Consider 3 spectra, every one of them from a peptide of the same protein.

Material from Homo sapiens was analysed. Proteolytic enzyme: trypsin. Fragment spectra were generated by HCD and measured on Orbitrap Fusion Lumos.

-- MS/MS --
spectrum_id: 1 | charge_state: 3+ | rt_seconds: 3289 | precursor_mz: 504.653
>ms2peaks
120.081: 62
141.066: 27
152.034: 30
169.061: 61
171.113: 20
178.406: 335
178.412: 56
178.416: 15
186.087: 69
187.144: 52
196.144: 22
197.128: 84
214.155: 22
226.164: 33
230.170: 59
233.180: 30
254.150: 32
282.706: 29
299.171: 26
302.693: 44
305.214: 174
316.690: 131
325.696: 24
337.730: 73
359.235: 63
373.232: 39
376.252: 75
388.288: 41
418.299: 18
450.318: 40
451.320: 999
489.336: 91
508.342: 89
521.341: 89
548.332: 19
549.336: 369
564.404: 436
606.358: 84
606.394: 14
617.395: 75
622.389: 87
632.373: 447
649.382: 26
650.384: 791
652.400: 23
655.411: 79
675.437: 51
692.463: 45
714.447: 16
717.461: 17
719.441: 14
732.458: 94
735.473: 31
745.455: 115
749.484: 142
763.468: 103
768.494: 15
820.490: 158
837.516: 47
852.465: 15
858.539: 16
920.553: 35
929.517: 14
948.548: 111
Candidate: [TMTpro]-PFTLGQLK[TMTpro]
Reliability: near certain, 99%
Next best: n/a
Peak assignments: immonium F at 120.081, int. LG at 171.113, int. GQ at 186.087, y1++ at 226.164, y2++ at 282.706, int. LGQ at 299.171, intact tag at 305.214, y1 at 451.320, a2 at 521.341, b2 at 549.336, y2 at 564.404, a3 at 622.389, b3-H2O at 632.373, b3 at 650.384, y3-NH3 at 675.437, y3 at 692.463, y4-NH3 at 732.458, a4 at 735.473, b4-H2O at 745.455, y4 at 749.484, b4 at 763.468, b5 at 820.490, a6 at 920.553, b6 at 948.548

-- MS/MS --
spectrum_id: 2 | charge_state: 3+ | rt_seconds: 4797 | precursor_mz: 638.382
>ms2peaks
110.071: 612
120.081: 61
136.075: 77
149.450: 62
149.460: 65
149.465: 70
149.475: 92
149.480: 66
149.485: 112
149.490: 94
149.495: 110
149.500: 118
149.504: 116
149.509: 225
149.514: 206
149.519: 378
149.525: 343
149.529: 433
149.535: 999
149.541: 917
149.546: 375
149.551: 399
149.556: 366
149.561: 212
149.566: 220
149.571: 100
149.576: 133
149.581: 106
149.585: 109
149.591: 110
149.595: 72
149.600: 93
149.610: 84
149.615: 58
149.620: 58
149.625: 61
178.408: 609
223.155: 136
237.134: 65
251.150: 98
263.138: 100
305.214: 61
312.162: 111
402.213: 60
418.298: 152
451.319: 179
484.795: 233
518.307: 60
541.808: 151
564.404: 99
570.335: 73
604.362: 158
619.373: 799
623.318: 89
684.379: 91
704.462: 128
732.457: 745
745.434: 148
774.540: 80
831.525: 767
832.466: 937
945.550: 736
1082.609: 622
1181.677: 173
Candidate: [TMTpro]-ISNIVHISNLVRPF
Reliability: near certain, 99%
Next best: n/a
Peak assignments: immonium H at 110.071, immonium F at 120.081, int. HI-CO at 223.155, int. VH at 237.134, int. HI at 251.150, y2 at 263.138, intact tag at 305.214, y3-NH3 at 402.213, b1 at 418.298, b6++ at 484.795, y4 at 518.307, y9++ at 541.808, b3 at 619.373, a4 at 704.462, b4 at 732.457, y6 at 745.434, b5 at 831.525, y7 at 832.466, y8 at 945.550, y9 at 1082.609, y10 at 1181.677

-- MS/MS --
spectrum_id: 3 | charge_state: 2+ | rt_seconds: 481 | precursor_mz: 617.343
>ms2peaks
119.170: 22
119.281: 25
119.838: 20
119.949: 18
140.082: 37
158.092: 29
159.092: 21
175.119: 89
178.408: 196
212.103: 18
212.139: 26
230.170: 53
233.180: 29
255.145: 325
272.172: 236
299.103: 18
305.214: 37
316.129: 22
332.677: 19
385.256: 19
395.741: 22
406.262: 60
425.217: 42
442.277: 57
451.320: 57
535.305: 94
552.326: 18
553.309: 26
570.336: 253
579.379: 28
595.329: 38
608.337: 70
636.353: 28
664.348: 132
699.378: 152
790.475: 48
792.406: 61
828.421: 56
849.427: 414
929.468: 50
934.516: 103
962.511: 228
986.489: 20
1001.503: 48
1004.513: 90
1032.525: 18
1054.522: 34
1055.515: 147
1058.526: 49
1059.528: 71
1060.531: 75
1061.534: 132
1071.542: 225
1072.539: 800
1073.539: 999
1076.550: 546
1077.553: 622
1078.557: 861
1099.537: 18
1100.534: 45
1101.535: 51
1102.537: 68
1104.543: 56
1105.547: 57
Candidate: [TMTpro]-TEEQGIPR
Reliability: near certain, 99%
Next best: n/a
Peak assignments: y1-NH3 at 158.092, y1 at 175.119, y2-NH3 at 255.145, y2 at 272.172, intact tag at 305.214, y3 at 385.256, b1 at 406.262, y4 at 442.277, b2 at 535.305, y5-NH3 at 553.309, y5 at 570.336, p-H2O++ at 608.337, a3 at 636.353, b3 at 664.348, y6 at 699.378, b4 at 792.406, y7 at 828.421, b5 at 849.427, a6 at 934.516, b6 at 962.511

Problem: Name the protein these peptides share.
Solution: Apoptotic chromatin condensation inducer in the nucleus (ACIN1, Q9UKV3).

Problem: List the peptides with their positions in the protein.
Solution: ISNIVHISNLVRPF (1010-1023), PFTLGQLK (1022-1029), TEEQGIPR (1108-1115).

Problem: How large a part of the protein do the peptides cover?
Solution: The protein has 1341 residues and they cover 28 of them (2%).